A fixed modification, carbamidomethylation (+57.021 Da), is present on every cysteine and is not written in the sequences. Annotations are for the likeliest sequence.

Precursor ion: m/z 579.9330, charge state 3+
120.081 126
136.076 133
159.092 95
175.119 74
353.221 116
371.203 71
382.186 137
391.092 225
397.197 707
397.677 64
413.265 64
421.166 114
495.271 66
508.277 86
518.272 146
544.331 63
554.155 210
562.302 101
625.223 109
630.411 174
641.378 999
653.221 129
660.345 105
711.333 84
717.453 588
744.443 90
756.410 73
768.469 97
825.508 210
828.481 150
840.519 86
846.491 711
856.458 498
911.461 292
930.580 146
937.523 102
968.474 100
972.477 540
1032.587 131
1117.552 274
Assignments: 120.081 [imm(F)], 136.076 [imm(Y)], 382.186 [int(PFH)], 391.092 [int(CDD)], 495.271 [int(PFHL)], 544.331 [y4], 554.155 [b4], 641.378 [y5], 653.221 [b5], 756.410 [y6], 972.477 [y8]
What it could be:
* YCDDVLDTDPFHLK (confidence 0.90)
PTMs: only the fixed ones | Elemental formula: C77H112N18O26S | Precursor error: +3.2 ppm | Intensity explained: 33% | Backbone bonds with an ion: 6 of 13 | Order not fixed by the main ion series: Y1-D4, D7-T8, F11-K14

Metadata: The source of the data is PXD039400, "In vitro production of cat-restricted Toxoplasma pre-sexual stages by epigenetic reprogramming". The study covers Homo sapiens and Toxoplasma gondii RH. Sample conditions: strain: RH AP2XII-1 mAID / AP2XI-2 mAID; material: infected human foreskin fibroblast cells; genotype: AP2XII-1 and AP2XI-2 conditional double knockdown (auxin-inducible degron); treatment: indole-3-acetic acid (AP2 depletion); time: 48 h; medium: DMEM with 10% fetal bovine serum. Digest: trypsin. MS instrument: Q Exactive HF.